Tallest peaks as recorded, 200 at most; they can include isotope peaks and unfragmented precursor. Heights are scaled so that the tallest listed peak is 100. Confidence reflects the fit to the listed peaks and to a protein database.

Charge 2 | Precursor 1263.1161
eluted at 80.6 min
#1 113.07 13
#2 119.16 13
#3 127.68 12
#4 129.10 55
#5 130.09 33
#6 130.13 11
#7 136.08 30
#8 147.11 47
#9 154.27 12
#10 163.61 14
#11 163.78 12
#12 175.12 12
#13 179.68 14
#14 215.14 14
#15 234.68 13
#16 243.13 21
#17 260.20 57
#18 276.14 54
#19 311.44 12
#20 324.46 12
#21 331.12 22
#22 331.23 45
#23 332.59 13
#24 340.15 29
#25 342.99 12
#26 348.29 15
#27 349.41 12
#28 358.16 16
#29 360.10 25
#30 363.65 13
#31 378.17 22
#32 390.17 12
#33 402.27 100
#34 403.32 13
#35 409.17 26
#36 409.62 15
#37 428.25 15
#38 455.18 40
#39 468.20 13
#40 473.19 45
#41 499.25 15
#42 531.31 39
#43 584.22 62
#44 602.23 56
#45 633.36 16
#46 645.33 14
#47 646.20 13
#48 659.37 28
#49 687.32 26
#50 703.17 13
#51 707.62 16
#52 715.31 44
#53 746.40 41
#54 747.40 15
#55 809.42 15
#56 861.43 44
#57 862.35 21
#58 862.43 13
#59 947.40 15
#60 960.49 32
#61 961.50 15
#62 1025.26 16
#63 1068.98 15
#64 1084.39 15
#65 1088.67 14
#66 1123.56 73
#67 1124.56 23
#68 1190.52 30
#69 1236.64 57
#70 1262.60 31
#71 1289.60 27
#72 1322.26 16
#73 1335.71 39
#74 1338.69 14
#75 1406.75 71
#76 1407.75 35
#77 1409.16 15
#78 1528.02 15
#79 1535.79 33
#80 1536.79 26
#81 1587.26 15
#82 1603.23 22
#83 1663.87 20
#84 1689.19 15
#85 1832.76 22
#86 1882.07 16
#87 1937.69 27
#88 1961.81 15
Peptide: ELDDELM[Oxidation]KEAVLYVDSQEAALK
Conf.: 0.99
Modifications: oxidation on M7
Elemental formula: C109H177N25O41S
Theoretical neutral mass: 2524.2255 Da
Precursor mass error: -3.1 ppm
Protein: Ketimine reductase mu-crystallin (CRYM, Q14894)
Protein positions: 235-256
Protein's organism: Homo sapiens
Neutral mass: 2524.218 Da
Explained peaks:
ion	m/z
y1-H2O	129.10
y1-NH3	130.09
immonium Y	136.08
y1	147.11
a2	215.14
b2	243.13
y2	260.20
internal-M[Oxidation]K	276.14
internal-DSQ	331.12
y3	331.23
b3-H2O	340.15
b3	358.16
internal-DDE	360.10
internal-YVD	378.17
internal-ELM[Oxidation]	390.17
y4	402.27
internal-KEAV	428.25
b4-H2O	455.18
b4	473.19
y5	531.31
b5-H2O	584.22
b5	602.23
y6	659.37
a6	687.32
b6	715.31
y7	746.40
y7 isotope	747.40
y8	861.43
b7	862.35
y8 isotope	862.43
y9	960.49
y9 isotope	961.50
y10	1123.56
y10 isotope	1124.56
b10	1190.52
y11	1236.64
b11	1289.60
y12	1335.71
y13	1406.75
y13 isotope	1407.75
y14	1535.79
y14 isotope	1536.79
y15	1663.87

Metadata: The sample was taken from Homo sapiens. Experimental condition: clinical group: histologically normal; time: adult; material: frontal cortex; extract: SDS-PAGE gel protein fractionation; method: gel fractionation, LTQ Orbitrap Elite; fraction: 18. Proteins were digested with trypsin. Spectra were acquired by HCD fragmentation.